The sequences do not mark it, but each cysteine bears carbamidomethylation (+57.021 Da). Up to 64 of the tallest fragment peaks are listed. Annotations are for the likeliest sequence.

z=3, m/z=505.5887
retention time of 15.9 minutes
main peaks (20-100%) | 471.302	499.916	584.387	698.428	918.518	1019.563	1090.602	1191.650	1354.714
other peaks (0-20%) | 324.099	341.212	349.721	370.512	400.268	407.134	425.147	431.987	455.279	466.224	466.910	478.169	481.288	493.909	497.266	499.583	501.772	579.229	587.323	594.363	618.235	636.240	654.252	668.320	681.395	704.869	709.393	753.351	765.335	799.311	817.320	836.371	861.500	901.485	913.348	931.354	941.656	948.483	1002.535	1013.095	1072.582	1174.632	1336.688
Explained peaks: b2 324.099, y6-NH3(2+) 341.212, y6(2+) 349.721, y3 400.268, b3-H2O 407.134, b3 425.147, y4 471.302, b4-H2O 478.169, parent-H2O(3+) 499.583, parent-NH3(3+) 499.916, y9-NH3(2+) 501.772, b5-H2O 579.229, y5 584.387, y11-H2O(2+) 587.323, b6-H2O 636.240, b6 654.252, y6-NH3 681.395, y6 698.428, b7-H2O 799.311, b7 817.320, y7 861.500, y8-NH3 901.485, b8-H2O 913.348, y8 918.518, b8 931.354, y9-NH3 1002.535, y9 1019.563, y10-H2O 1072.582, y10 1090.602, y11-NH3 1174.632, y11 1191.650, y12-H2O 1336.688, y12 1354.714
Suggested sequence: CYTATGYNLARPK (99%)
Molecular formula: C66H103N19O20S | Cleavages seen: 10 of 12 | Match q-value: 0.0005 | Measured neutral mass: 1513.744 Da | Order taken from the database: R11-K13

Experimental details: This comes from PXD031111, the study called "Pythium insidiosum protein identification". Material from Pythium sp. PV So7 was analysed. Experimental condition: strain: Pi-S; material: cell-free culture filtrate; medium: Sabouraud dextrose broth; time: 7 days; treatment: 37 °C (body temperature). The proteins had been digested by trypsin. MS used: Bruker Daltonics micrOTOF series.